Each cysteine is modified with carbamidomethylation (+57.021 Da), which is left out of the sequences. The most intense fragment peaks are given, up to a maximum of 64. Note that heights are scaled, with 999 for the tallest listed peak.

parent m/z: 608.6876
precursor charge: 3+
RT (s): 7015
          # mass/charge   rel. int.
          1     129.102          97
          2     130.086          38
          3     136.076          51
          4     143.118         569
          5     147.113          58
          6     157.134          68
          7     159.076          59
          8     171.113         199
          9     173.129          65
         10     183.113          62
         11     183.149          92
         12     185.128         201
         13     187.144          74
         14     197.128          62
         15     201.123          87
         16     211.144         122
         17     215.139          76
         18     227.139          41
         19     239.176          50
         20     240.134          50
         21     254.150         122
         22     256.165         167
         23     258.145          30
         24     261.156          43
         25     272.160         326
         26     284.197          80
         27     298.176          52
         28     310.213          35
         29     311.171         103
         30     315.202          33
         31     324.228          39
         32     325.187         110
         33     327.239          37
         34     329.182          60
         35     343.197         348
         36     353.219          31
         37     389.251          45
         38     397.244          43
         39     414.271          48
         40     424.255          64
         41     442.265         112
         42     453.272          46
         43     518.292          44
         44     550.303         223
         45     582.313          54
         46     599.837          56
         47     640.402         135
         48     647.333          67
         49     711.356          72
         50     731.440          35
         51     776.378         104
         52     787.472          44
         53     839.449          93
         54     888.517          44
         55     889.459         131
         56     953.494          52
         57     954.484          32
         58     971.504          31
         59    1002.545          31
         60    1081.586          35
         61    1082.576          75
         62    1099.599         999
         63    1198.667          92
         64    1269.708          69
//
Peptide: GIISALAVPLLEEEKNK [confident, 99%]
Modified residues: none; Calculated mass: 1823.0404 Da; Precursor mass error: +0.3 ppm; Bonds covered: 14 of 16; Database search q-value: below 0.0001; From protein: Vitellogenin domain-containing protein (apobb.1, A0A8C4GX89); Precursor neutral mass: 1823.041 Da; Residues the ladder does not order: G1-I2, S4-A5
Fragment annotation: 1099.599 = y_9 | 143.118 = a_2 | 343.197 = int SALA | 272.160 = int ISA | 550.303 = y_9^2 | 185.128 = int AL | 171.113 = b_2 | 256.165 = int ALA | 889.459 = y_7 | 254.150 = int ISA-18 | 211.144 = int PL | 442.265 = b_5 | 776.378 = y_6 | 129.102 = y_1-18 | 183.149 = int PL-28 | 1198.667 = y_10 | 201.123 = int IS | 284.197 = b_3 | 1082.576 = y_9-17 | 711.356 = int PLLEEE | 1269.708 = y_11 | 157.134 = int AL-28 | 647.333 = y_5 | 173.129 = int IS-28 | 424.255 = b_5-18 | 197.128 = int VP | 183.113 = int IS-18 | 159.076 = int SA | 147.113 = y_1 | 599.837 = y_10^2 | 582.313 = int PLLEE | 240.134 = int EK-18 | 414.271 = a_5 | 453.272 = int PLLE | 389.251 = y_3 | 518.292 = y_4 | 261.156 = y_2 | 324.228 = int PLL | 130.086 = y_1-17 | 310.213 = int VPL | 1081.586 = y_9-18 | 1002.545 = y_8 | 353.219 = b_4-18 | 258.145 = int EK

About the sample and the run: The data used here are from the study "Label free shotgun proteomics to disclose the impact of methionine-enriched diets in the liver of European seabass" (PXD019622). Derived from Dicentrarchus labrax. Sample details: material: liver; time: 85 days of feeding. Proteins were digested with trypsin. The data come from Q Exactive.